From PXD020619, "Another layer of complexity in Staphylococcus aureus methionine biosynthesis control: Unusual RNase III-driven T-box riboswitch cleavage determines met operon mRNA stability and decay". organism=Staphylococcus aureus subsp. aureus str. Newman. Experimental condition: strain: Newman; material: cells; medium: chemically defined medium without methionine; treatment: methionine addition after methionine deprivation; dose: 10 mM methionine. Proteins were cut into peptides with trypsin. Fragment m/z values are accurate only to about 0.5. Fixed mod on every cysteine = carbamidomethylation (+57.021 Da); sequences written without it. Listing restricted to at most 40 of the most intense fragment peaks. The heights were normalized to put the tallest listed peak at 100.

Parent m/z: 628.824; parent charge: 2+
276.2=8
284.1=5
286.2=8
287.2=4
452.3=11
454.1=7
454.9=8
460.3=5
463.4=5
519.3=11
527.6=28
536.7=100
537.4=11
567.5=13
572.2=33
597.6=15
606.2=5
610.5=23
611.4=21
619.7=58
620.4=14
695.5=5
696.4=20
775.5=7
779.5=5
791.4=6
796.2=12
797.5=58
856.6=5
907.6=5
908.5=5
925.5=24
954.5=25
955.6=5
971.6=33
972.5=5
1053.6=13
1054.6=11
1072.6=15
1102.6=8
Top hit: LAFQTEDMK[Label:13C(6)15N(2)]R[Label:13C(6)15N(4)]
Probability: 0.99
Modified residues: a heavy SILAC label on K9 and a heavy SILAC label on R10
Molecular formula: C41[13C]12H87N9[15N]6O17S
Calculated mass: 1255.6350 Da
Share of listed intensity explained: 53%
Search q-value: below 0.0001
Peak annotations:
  452.3 y3
  460.3 b4
  463.4 y7(2+)
  536.7 y8(2+) or b9(2+)
  567.5 y4
  572.2 y9(2+)
  619.7 precursor-H2O(2+)
  696.4 y5
  779.5 y6-H2O
  797.5 y6
  907.6 y7-H2O
  925.5 y7
  1072.6 y8 or b9